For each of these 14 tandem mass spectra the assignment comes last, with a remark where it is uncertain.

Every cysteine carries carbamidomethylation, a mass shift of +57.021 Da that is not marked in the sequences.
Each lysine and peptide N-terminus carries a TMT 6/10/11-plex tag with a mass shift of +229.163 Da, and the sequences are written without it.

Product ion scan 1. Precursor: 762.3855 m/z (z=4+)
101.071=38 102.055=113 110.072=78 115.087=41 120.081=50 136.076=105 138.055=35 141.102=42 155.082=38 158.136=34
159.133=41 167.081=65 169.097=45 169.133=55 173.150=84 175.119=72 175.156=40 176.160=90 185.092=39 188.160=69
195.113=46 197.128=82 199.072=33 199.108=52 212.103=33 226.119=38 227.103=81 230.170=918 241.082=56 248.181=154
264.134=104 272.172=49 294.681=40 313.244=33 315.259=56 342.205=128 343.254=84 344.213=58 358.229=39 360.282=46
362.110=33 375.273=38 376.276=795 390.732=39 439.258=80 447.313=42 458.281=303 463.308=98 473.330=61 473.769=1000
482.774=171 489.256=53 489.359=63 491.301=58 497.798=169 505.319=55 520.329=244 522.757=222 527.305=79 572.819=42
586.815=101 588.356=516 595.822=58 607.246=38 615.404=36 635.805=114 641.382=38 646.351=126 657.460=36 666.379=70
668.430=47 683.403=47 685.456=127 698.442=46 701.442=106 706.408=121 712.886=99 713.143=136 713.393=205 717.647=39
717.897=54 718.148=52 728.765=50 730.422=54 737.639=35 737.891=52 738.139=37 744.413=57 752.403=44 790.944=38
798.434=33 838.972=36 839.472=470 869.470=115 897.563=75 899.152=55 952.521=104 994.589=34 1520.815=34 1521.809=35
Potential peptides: {"IDS[Phospho]RPPS[Phospho]PEPPKQEYWGSK with an M+1 precursor": "very high, 99%"}
Explained intensity: 43%
Assignments: y1 at 376.276, y2 at 463.308, y3 at 520.329, y4 at 706.408, y5 at 869.470, y9^2 at 790.944, y10^2 at 839.472, y12^2 at 952.521, b1 at 343.254, b2 at 458.281, b3-H3PO4 at 527.305, b4-H3PO4 at 683.403, b4-H3PO4^2 at 342.205, b5-H3PO4^2 at 390.732, b6-H3PO4^2 at 439.258, b7-H3PO4^2 at 522.757, b9-H3PO4^2 at 635.805, a1 at 315.259, precursor-H3PO4^4 at 737.639, PPS[Phospho] internal at 362.110, QEYW internal at 607.246, immonium Q at 101.071, immonium E at 102.055, immonium Y at 136.076, intact tag at 230.170, precursor-H3PO4^4 M+1 at 737.891, precursor-H3PO4^4 M+2 at 738.139

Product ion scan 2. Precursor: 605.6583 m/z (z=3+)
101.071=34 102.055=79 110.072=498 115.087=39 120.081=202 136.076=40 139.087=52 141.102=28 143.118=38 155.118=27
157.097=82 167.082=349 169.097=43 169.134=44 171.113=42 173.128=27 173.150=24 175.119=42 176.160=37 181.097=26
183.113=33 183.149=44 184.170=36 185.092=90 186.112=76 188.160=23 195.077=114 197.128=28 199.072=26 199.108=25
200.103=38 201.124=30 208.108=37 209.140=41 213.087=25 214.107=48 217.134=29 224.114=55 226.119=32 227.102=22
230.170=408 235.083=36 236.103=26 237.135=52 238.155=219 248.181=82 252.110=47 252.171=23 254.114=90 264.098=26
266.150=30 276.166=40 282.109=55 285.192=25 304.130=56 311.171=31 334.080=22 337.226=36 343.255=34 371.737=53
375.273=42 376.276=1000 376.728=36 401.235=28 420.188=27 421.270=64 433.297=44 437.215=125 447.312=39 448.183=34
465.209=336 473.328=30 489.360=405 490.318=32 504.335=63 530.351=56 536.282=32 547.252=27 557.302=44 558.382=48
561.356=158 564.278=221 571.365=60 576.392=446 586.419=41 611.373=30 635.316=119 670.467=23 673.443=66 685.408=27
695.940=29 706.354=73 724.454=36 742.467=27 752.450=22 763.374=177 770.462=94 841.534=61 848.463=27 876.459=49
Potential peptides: not identified

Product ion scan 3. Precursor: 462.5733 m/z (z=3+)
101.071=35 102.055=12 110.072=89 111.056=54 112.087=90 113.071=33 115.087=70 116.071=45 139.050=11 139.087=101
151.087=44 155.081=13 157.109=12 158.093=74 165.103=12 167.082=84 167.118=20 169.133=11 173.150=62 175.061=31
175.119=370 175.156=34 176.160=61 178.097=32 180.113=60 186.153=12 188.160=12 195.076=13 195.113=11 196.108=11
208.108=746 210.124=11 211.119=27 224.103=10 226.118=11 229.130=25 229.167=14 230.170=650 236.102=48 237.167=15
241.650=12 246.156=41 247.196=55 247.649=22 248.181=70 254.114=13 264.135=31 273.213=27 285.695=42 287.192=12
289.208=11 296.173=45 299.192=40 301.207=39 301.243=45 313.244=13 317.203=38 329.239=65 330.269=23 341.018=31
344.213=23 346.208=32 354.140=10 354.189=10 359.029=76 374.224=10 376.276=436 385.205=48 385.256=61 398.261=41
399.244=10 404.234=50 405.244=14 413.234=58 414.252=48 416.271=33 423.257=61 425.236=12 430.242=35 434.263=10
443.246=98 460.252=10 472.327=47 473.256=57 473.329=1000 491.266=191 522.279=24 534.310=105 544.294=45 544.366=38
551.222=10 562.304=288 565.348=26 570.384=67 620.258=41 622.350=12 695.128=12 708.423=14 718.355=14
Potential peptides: {"SSSASS[Phospho]PPK": "moderate, 75%", "SSSAS[Phospho]SPPK": "very low, 25%"}
Assignments, taking the likeliest candidate: y1 at 376.276, y2 at 473.329, y2^2 at 237.167, y3 at 570.384, y3^2 at 285.695, b1 at 317.203, b2 at 404.234, b3 at 491.266, b4 at 562.304, y6-H3PO4^2 at 399.244, b3-H2O at 473.256, b4-H2O at 544.294, b6-H3PO4 at 718.355, a1 at 289.208, a4 at 534.310, intact tag at 230.170, b2 M+1 at 405.244

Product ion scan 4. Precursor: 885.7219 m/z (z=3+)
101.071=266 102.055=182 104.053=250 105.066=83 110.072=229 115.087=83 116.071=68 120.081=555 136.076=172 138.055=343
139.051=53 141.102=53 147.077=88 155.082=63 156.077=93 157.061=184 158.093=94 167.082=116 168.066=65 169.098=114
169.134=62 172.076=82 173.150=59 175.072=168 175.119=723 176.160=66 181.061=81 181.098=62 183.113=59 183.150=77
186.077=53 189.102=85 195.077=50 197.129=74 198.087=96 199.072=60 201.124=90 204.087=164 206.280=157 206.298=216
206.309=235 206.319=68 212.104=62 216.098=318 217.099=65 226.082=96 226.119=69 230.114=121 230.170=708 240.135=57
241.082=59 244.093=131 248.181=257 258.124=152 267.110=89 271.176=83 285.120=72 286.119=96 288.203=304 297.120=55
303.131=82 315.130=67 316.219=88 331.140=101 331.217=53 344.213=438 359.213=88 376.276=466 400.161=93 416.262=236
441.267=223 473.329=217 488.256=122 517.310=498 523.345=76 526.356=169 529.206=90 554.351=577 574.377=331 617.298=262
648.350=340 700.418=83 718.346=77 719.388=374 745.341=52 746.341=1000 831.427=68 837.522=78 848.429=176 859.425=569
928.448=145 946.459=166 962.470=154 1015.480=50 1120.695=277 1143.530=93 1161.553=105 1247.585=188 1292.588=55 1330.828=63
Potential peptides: {"EEEELSSQMSS[Phospho]FNEAMTQIR": "low, 60%", "EEEELSSQMS[Phospho]SFNEAMTQIR": "low, 40%"}
Assignments, taking the likeliest candidate: y1 at 175.119, y2 at 288.203, y3 at 416.262, y4 at 517.310, y5 at 648.350, y6 at 719.388, y7 at 848.429, y8 at 962.470, b1 at 359.213, b2 at 488.256, b3 at 617.298, b4 at 746.341, b5 at 859.425, b6 at 946.459, b8 at 1161.553, b9 at 1292.588, y1-NH3 at 158.093, y2-NH3 at 271.176, b6-H2O at 928.448, b7-H2O at 1015.480, b8-H2O at 1143.530, a1 at 331.217, a4 at 718.346, a5 at 831.427, SSQ-H2O internal at 285.120, NEA-H2O internal at 297.120, SSQ internal at 303.131, NEA internal at 315.130, immonium Q at 101.071, immonium E at 102.055, immonium M at 104.053, immonium F at 120.081, intact tag at 230.170

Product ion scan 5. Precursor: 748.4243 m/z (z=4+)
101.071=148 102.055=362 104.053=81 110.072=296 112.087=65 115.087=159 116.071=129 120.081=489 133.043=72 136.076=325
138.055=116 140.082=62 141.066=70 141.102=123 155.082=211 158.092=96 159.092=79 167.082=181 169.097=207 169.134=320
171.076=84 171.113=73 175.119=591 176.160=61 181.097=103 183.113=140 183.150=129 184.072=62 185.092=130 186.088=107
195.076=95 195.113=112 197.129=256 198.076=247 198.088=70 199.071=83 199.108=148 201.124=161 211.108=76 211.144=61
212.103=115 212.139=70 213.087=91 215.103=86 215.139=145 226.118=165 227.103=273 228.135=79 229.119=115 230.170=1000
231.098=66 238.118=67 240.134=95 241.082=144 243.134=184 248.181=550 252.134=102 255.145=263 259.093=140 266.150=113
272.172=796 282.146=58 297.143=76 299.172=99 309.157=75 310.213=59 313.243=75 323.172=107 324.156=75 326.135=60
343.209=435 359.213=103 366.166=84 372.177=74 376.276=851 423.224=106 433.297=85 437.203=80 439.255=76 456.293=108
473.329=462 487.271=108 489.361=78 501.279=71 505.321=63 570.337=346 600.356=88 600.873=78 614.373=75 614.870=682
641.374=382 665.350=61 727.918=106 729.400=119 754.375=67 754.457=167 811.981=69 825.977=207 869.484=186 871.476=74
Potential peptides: {"EQLEAAKPEPVIEEVDLANLAPR with an M+1 precursor": "very high, 99%"}
Explained intensity: 41%
Assignments: y1 at 175.119, y2 at 272.172, y3 at 343.209, y4 at 456.293, y5 at 570.337, y6 at 641.374, y7 at 754.457, y8 at 869.484, b1 at 359.213, b2 at 487.271, b3 at 600.356, b4 at 729.400, b6 at 871.476, b7^2 at 614.870, b9^2 at 727.918, b11^2 at 825.977, y1-NH3 at 158.092, y2-NH3 at 255.145, LAN internal at 299.172, PVI internal at 310.213, PEP internal at 324.156, IEE internal at 372.177, PEPV internal at 423.224, EPVI internal at 439.255, PEPVIE internal at 665.350, immonium Q at 101.071, immonium E at 102.055, immonium R-NH3 at 112.087, intact tag at 230.170

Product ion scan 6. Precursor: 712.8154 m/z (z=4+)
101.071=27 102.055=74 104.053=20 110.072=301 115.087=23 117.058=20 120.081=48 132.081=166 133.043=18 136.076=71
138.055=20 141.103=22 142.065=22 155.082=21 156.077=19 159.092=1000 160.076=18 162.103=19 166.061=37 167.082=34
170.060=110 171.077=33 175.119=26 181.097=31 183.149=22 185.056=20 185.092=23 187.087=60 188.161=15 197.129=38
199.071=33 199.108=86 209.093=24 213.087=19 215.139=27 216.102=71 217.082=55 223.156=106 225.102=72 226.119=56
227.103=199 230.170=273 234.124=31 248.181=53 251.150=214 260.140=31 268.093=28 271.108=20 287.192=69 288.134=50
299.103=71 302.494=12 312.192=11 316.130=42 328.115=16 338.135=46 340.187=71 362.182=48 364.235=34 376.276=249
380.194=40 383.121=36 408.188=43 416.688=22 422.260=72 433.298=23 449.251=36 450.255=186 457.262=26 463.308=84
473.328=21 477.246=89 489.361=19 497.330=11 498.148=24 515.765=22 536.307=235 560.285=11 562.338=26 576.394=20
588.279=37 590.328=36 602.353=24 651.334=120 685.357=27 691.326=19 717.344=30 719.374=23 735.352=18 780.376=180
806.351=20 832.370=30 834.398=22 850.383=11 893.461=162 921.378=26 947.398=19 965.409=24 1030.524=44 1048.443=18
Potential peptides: {"GYTS[Phospho]DDDTWEPEIHLEDCK": "low, 60%", "GYT[Phospho]SDDDTWEPEIHLEDCK": "very low, 25%", "GYTSDDDT[Phospho]WEPEIHLEDCK": "very low, 10%"}
Assignments, taking the likeliest candidate: y1 at 376.276, y2 at 536.307, y3 at 651.334, y4 at 780.376, y5 at 893.461, y6 at 1030.524, y6^2 at 515.765, y9^2 at 685.357, b1 at 287.192, b2 at 450.255, y11-NH3^2 at 834.398, b5-H3PO4 at 735.352, b6-H3PO4 at 850.383, b7-H3PO4 at 965.409, a2 at 422.260, DT-H2O internal at 199.071, EP-CO internal at 199.108, EP-H2O internal at 209.093, DT internal at 217.082, IH-CO internal at 223.156, EP internal at 227.103, IH internal at 251.150, TW-CO internal at 260.140, TW internal at 288.134, WE internal at 316.130, PEI internal at 340.187, EIH-H2O internal at 362.182, IHL internal at 364.235, EIH internal at 380.194, PEIH internal at 477.246, PEIHL internal at 590.328, PEIHLE internal at 719.374, immonium E at 102.055, immonium H at 110.072, immonium C(cam) at 133.043, immonium Y at 136.076, immonium W at 159.092, intact tag at 230.170

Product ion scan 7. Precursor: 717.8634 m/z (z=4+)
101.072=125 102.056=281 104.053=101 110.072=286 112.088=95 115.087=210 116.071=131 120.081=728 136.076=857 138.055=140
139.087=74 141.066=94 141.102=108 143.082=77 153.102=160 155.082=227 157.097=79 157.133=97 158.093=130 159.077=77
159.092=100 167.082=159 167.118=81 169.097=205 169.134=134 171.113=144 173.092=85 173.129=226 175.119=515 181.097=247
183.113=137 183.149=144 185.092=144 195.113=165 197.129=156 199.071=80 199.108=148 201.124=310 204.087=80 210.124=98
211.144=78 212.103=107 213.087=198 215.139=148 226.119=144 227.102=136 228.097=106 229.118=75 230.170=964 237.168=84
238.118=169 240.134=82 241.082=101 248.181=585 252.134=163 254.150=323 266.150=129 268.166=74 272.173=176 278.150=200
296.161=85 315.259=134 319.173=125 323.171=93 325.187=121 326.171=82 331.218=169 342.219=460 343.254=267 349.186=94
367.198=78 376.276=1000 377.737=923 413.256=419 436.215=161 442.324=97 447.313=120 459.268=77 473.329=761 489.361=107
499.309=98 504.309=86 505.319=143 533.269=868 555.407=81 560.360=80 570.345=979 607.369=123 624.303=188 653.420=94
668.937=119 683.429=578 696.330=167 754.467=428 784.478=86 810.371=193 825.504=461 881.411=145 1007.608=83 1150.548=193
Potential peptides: {"TPAALAALS[Phospho]LTGSGTPPTAANYPSSSR": "moderate, 80%", "TPAALAALSLTGSGT[Phospho]PPTAANYPSSSR": "very low, 10%", "TPAALAALSLTGS[Phospho]GTPPTAANYPSSSR": "very low, 5%"}
Assignments, taking the likeliest candidate: y1 at 175.119, y3 at 349.186, y4 at 436.215, y5 at 533.269, y6 at 696.330, y7 at 810.371, y8 at 881.411, y11 at 1150.548, y12^2 at 624.303, b1 at 331.218, b3 at 499.309, b4 at 570.345, b5 at 683.429, b6 at 754.467, b7 at 825.504, y1-NH3 at 158.093, b9-H3PO4 at 1007.608, PAA internal at 240.134, TPP-H2O internal at 278.150, TPP internal at 296.161, PPTA internal at 367.198, immonium R-NH3 at 112.088, immonium Y at 136.076, intact tag at 230.170

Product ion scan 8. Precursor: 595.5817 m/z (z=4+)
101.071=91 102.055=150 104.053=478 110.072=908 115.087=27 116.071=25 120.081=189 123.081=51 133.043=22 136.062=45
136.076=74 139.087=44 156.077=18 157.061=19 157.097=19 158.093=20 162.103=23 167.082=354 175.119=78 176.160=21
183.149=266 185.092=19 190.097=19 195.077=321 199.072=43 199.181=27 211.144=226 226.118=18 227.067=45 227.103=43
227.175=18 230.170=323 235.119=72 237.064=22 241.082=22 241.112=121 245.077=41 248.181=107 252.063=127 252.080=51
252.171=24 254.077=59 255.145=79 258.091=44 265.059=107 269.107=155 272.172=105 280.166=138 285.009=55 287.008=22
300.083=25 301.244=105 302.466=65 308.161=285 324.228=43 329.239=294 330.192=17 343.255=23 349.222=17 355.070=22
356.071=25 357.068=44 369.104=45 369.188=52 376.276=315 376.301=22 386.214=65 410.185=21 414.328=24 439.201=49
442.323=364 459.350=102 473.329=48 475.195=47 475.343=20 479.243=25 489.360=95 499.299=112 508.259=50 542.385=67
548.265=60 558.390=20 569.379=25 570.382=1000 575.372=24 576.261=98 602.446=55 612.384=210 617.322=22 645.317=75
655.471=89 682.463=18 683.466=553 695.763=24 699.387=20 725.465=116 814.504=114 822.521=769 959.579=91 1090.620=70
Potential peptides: {"VIQLMPS[Phospho]PIMHPLILNPR with an M+1 precursor": "very high, 99%"}
Explained intensity: 65%
Assignments: y1 at 175.119, y2 at 272.172, y3 at 386.214, y4 at 499.299, y5 at 612.384, y6 at 725.465, y7 at 822.521, y8 at 959.579, y9 at 1090.620, b1 at 329.239, b2 at 442.323, b3 at 570.382, b4 at 683.466, b5 at 814.504, y1-NH3 at 158.093, y2-NH3 at 255.145, y3-NH3 at 369.188, a1 at 301.244, a2 at 414.328, a3 at 542.385, a4 at 655.471, PI-CO internal at 183.149, LI-CO internal at 199.181, PI internal at 211.144, LI internal at 227.175, HP internal at 235.119, PS[Phospho]-CO internal at 237.064, MH-CO internal at 241.112, PS[Phospho] internal at 265.059, MH internal at 269.107, PLI internal at 324.228, PS[Phospho]PI internal at 475.195, PIMH internal at 479.243, immonium Q at 101.071, immonium M at 104.053, immonium H at 110.072, intact tag at 230.170

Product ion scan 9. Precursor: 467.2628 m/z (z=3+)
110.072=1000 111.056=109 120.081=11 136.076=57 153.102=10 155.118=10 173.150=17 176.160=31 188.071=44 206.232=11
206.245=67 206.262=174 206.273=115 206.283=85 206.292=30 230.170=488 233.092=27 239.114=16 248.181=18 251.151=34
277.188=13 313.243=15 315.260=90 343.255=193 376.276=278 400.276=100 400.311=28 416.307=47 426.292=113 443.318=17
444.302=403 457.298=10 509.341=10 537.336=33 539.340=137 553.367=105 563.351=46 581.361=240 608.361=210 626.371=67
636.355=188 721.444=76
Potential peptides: {"LTHLS[Phospho]YK": "very high, 99%"}
Error: -0.9 ppm
Explained intensity: 74%
Assignments: y1 at 376.276, y2 at 539.340, b1 at 343.255, b2 at 444.302, b3 at 581.361, y3-H3PO4 at 608.361, y4-H3PO4 at 721.444, b2-H2O at 426.292, b3-H2O at 563.351, a1 at 315.260, a2 at 416.307, a3 at 553.367, TH internal at 239.114, HL internal at 251.151, immonium H at 110.072, immonium Y at 136.076, intact tag at 230.170

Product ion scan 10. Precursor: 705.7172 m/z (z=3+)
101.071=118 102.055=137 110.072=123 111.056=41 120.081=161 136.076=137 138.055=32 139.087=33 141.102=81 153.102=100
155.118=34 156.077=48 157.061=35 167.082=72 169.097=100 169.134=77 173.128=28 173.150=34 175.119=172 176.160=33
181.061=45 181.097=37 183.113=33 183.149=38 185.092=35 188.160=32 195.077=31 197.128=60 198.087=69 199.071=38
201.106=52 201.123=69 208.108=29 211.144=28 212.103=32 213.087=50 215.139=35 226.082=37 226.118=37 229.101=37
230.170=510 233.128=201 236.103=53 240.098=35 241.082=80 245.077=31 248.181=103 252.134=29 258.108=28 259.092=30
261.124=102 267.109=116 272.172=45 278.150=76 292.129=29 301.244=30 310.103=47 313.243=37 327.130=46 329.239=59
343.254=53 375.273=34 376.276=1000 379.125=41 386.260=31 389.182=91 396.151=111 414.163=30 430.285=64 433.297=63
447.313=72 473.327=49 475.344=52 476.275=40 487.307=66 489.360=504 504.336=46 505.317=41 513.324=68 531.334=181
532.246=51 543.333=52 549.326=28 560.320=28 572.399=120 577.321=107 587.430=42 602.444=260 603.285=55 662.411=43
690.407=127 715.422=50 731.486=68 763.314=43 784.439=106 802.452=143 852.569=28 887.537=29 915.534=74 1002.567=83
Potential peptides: {"LSTPSSLSS[Phospho]SQEILK": "low, 45%", "LSTPSSLSSS[Phospho]QEILK": "low, 40%", "LSTPSSLS[Phospho]SSQEILK": "very low, 10%"}
Assignments, taking the likeliest candidate: y1 at 376.276, y2 at 489.360, y3 at 602.444, y4 at 731.486, b1 at 343.254, b2 at 430.285, b3 at 531.334, b5 at 715.422, b6 at 802.452, b7 at 915.534, b8 at 1002.567, b3-H2O at 513.324, b6-H2O at 784.439, a7 at 887.537, immonium Q at 101.071, immonium E at 102.055, intact tag at 230.170

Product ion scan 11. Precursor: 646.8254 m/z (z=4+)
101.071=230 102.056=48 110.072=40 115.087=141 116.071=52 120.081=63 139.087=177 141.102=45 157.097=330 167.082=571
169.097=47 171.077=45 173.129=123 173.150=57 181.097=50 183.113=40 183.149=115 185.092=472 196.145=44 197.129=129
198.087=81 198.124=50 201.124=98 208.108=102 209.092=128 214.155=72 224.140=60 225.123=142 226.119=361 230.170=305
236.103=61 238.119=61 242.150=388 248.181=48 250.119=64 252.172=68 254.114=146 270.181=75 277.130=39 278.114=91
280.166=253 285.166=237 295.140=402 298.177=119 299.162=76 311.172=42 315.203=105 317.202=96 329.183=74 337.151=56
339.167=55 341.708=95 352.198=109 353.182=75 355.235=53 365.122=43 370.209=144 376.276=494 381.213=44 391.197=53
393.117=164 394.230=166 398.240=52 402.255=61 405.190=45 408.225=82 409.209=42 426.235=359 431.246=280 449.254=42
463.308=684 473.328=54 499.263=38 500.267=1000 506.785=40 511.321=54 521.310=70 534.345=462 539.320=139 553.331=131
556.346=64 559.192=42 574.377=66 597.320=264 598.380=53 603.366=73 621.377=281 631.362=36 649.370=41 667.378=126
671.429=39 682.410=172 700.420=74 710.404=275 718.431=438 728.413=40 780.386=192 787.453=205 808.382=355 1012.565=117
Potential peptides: {"SNS[Phospho]PLPSIQLQPQS[Phospho]PSASK": "very high, 98%"}
Error: -1.1 ppm
Explained intensity: 51%
Assignments: y1 at 376.276, y2 at 463.308, y3 at 534.345, y4 at 621.377, y5 at 718.431, b1 at 317.202, b2 at 431.246, b5 at 808.382, y4-H2O at 603.366, y5-H2O at 700.420, y6-H3PO4 at 787.453, y6-H3PO4^2 at 394.230, y8-H3PO4 at 1012.565, y8-H3PO4^2 at 506.785, b3-H3PO4 at 500.267, b4-H3PO4 at 597.320, b5-H3PO4 at 710.404, a5 at 780.386, LPS-H2O internal at 280.166, LPS internal at 298.177, SIQ-H2O internal at 311.172, SIQ internal at 329.183, IQL internal at 355.235, QLQ internal at 370.209, PQS[Phospho] internal at 393.117, PSIQ internal at 426.235, PSIQL internal at 539.320, PSIQLQ internal at 667.378, immonium Q at 101.071, intact tag at 230.170

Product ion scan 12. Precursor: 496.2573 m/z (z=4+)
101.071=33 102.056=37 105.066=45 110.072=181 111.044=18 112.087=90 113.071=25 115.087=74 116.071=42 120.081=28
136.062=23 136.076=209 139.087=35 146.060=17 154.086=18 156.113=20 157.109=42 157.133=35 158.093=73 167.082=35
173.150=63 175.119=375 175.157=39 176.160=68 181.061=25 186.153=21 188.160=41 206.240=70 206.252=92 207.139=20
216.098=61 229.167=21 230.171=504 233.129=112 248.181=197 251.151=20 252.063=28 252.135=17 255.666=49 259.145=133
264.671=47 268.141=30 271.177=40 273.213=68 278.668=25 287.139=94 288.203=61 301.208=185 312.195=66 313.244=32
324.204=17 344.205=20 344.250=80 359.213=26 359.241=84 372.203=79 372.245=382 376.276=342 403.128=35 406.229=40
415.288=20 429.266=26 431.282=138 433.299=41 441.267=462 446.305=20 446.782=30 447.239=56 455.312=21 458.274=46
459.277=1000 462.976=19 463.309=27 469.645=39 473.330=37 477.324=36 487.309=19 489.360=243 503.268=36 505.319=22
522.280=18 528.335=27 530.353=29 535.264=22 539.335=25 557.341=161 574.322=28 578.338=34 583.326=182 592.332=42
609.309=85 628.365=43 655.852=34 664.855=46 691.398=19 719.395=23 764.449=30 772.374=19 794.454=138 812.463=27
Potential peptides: {"AASPYSQRPAS[Phospho]PTAIR": "high, 95%"}
Error: +0.8 ppm
Explained intensity: 56%
Assignments: y1 at 175.119, y2 at 288.203, y3 at 359.241, y5 at 557.341, b1 at 301.208, b2 at 372.245, b3 at 459.277, b5 at 719.395, y1-H2O at 157.109, y1-NH3 at 158.093, y2-NH3 at 271.177, y5-H2O at 539.335, y8-H3PO4 at 794.454, y11-H3PO4^2 at 583.326, y12-H3PO4^2 at 664.855, b3-H2O at 441.267, a1 at 273.213, a2 at 344.250, a3 at 431.282, a5 at 691.398, SQ internal at 216.098, SQR internal at 372.203, YSQR internal at 535.264, immonium Q at 101.071, immonium R-NH3 at 112.087, immonium Y at 136.076, intact tag at 230.171

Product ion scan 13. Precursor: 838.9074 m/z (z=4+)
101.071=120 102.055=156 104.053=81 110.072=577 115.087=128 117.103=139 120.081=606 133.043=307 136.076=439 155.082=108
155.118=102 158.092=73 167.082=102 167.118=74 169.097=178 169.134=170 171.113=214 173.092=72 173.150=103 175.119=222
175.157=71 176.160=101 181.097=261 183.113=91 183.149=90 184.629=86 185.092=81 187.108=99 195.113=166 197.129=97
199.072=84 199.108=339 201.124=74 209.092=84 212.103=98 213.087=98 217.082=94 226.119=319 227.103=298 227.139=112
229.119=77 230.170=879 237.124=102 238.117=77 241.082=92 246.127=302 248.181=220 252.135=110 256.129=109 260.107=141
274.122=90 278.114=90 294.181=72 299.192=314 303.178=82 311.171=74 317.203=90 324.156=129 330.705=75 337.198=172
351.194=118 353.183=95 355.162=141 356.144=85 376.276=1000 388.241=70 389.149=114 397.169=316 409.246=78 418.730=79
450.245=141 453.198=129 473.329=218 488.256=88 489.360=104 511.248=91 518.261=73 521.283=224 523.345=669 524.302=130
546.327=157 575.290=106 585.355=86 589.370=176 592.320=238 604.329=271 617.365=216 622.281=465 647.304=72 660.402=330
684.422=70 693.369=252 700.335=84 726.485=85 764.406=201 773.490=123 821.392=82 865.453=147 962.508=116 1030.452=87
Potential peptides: no reliable match

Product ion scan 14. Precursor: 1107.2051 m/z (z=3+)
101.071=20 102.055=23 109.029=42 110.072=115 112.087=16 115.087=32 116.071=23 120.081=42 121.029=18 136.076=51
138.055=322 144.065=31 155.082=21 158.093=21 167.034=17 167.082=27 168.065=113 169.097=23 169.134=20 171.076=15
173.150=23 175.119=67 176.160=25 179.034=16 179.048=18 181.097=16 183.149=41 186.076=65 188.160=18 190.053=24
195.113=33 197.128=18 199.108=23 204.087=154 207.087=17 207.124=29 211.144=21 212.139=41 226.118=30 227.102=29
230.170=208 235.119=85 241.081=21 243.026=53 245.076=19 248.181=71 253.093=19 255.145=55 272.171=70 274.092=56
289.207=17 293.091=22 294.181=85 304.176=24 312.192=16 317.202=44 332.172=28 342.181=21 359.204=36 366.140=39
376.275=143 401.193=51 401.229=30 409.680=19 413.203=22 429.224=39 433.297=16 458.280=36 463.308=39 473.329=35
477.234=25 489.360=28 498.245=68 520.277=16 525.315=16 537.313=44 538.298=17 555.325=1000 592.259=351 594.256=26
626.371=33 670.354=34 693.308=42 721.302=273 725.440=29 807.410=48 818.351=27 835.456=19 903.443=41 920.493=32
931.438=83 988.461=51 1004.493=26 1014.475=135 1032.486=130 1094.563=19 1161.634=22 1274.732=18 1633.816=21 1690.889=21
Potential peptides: unknown

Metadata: The biological material was derived from Homo sapiens. These spectra were measured on Q Exactive.